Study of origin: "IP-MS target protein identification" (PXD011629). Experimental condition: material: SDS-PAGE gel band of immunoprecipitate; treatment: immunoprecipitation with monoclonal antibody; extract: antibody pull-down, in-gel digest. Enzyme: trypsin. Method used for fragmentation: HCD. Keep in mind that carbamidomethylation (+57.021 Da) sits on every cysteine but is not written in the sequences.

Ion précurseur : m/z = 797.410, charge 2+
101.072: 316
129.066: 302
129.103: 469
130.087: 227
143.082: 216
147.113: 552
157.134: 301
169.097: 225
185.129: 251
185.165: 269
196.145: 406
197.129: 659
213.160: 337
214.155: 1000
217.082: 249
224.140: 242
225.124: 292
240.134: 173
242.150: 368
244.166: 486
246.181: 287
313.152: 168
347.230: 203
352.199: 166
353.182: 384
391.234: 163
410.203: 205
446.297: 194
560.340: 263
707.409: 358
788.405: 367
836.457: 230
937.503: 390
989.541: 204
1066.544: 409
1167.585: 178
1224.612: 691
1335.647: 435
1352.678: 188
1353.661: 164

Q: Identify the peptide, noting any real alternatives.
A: QIQGTETEFNSLVK 0.99

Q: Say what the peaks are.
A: [(214.155, "a2"), (1224.612, "y11"), (147.113, "y1"), (129.103, "y1-H2O"), (1335.647, "y12-NH3"), (1066.544, "y9"), (937.503, "y8"), (353.182, "b3-NH3"), (242.150, "b2"), (788.405, "precursor-H2O^2"), (707.409, "y6"), (213.160, "int LV"), (101.072, "a1"), (225.124, "b2-NH3"), (246.181, "y2"), (185.165, "int LV-CO"), (560.340, "y5"), (224.140, "b2-H2O"), (836.457, "y7"), (130.087, "y1-NH3"), (410.203, "b4-NH3"), (446.297, "y4"), (1352.678, "y12"), (1167.585, "y10"), (352.199, "b3-H2O")]

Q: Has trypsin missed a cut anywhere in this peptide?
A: It has none.

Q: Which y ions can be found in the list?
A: y1, y2, y4, y5, y6, y7, y8, y9, y10, y11 and y12.

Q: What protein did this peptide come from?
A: eIF-2-alpha kinase GCN2 (EIF2AK4, Q9P2K8, Homo sapiens), residues 339 to 352.

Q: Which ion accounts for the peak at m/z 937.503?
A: The ion observed at m/z 937.503 is y8. It represents the last 8 residues (TEFNSLVK), charge 1+.